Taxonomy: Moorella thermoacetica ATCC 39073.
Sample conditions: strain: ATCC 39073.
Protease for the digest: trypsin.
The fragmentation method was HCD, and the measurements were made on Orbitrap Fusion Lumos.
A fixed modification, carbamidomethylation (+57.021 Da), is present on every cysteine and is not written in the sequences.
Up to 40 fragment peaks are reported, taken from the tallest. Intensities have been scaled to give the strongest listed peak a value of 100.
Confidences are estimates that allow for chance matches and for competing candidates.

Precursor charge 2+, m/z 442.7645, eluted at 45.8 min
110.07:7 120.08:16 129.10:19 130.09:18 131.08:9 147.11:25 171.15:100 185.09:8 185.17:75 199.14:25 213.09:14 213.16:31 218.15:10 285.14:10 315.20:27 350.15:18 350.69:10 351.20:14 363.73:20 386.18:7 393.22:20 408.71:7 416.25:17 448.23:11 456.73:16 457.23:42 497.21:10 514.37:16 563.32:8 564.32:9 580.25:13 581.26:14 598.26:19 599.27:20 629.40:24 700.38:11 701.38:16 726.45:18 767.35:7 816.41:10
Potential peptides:
1. SAPDLILR 90%
PTMs: none
Elemental formula: C39H69N11O12
Monoisotopic mass: 883.5127 Da
Precursor mass error: +2.0 ppm
Share of listed intensity explained: 15%
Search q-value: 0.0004
Ion assignments: {"131.08": "a2", "315.20": "y5++", "363.73": "y6++", "514.37": "y4", "629.40": "y5", "726.45": "y6"}